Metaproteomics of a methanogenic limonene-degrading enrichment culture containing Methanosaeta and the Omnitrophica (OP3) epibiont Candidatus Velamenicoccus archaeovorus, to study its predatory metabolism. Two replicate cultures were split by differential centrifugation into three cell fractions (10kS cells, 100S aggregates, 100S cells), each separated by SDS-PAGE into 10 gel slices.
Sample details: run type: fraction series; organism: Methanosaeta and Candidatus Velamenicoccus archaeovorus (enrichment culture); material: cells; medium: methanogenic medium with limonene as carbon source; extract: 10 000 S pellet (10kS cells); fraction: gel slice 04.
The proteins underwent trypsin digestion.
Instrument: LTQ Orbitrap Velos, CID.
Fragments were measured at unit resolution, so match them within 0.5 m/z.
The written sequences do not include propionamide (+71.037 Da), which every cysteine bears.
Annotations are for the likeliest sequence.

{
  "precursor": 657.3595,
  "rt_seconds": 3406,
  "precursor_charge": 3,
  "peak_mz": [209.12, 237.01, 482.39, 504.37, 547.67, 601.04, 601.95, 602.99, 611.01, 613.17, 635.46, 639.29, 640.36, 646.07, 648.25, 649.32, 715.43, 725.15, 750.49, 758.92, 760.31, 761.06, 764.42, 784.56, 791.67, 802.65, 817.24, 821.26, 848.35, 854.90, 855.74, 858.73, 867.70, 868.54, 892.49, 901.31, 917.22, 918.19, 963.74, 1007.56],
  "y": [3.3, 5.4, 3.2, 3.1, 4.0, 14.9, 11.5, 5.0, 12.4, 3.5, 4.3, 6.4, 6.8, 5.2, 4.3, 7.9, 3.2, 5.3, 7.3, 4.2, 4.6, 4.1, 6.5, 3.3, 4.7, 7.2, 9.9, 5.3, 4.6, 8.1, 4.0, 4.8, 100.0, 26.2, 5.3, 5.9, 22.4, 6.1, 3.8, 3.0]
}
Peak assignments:
  209.12 a2+
  237.01 b2+
  482.39 y8++
  611.01 y10++
  635.46 b6+
  649.32 y5+
  725.15 y12++
  750.49 b7+
  760.31 y13++
  764.42 y6+
  791.67 b14++
  817.24 y14++
  867.70 y15++
  892.49 y7+
  917.22 y16++
  1007.56 b9+
Sequences that fit: {"HVTLALDQEAKDFLIEK": "99%"}
Formula: C89H144N22O28
Precursor mass error: +2.3 ppm
Share of listed intensity explained: 57%
Bond coverage: 12 of 16
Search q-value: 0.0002
Neutral mass: 1969.057 Da
Order not shown by the fragments: Q8-E9, F13-L14, I15-K17